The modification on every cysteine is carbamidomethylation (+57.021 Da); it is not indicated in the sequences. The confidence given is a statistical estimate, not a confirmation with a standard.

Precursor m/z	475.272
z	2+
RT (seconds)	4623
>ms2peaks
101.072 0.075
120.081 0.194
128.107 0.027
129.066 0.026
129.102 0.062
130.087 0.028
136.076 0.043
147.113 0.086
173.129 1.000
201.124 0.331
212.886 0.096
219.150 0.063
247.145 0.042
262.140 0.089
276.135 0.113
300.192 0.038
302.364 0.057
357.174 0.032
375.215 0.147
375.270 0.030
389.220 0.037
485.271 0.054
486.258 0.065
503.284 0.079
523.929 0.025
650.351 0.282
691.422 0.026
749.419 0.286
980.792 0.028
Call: SLVFQLDK
Est. probability: 99%
Modifications: none
Elemental formula: C44H72N10O13
Monoisotopic mass: 948.5280 Da
Bonds covered: 5 of 7
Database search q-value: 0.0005
Source protein: Malate dehydrogenase, peroxisomal (MDH3, P32419)
Residues: 200-207
Order not fixed by the main ion series: S1-L2, Q5-L6
Fragment matches:
mz,ion
101.072,imm(Q)
120.081,imm(F)
129.102,y1-H2O
130.087,y1-NH3
147.113,y1
173.129,a2
201.124,b2
219.150,internal VF-CO
247.145,internal VF
262.140,y2
276.135,internal FQ
300.192,b3
357.174,internal QLD
375.215,y6++
389.220,internal FQL
485.271,y4-H2O
486.258,y4-NH3
503.284,y4
650.351,y5
749.419,y6

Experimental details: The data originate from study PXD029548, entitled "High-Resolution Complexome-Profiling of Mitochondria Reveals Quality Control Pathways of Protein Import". Source species: Saccharomyces cerevisiae. Sample conditions: material: isolated mitochondria; extract: digitonin-solubilised protein complexes, blue native gel slice; fraction: gel slice 113. The sample was digested using trypsin. Source instrument: Orbitrap Exploris 480.